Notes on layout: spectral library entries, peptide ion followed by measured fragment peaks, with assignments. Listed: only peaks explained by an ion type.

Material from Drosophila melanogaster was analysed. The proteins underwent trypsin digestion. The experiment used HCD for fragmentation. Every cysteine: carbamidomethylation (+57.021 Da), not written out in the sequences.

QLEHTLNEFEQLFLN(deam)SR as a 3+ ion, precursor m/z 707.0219
	101.072, 9 [a1]
	102.056, 10 [E immonium]
	110.072, 9 [H immonium]
	120.082, 92 [F immonium]
	175.120, 19 [y1]
	214.156, 6 [a2]
	249.124, 7 [internal EF-CO]
	262.152, 100 [y2]
	277.119, 10 [internal EF]
	353.184, 5 [b3-H2O]
	354.168, 15 [b3-NH3]
	360.153, 6 [y3-NH3]
	377.179, 26 [y3]
	405.179, 5 [internal FEQ]
	473.237, 5 [y4-NH3]
	474.237, 9 [b8-H2O^2]
	483.242, 5 [b8^2]
	490.265, 26 [y4]
	592.276, 5 [b5-NH3]
	621.302, 7 [b10^2]
	637.333, 40 [y5]
	705.360, 8 [b6-NH3]
	750.415, 21 [y6]
	819.405, 9 [b7-NH3]
	861.452, 8 [y7-NH3]
	878.477, 12 [y7]
	947.461, 7 [b8-H2O]
	948.448, 16 [b8-NH3]
	965.475, 16 [b8]
	1007.520, 9 [y8]
	1095.516, 5 [b9-NH3]
	1112.537, 7 [b9]
	1241.579, 5 [b10]
Estimated confidence: 99%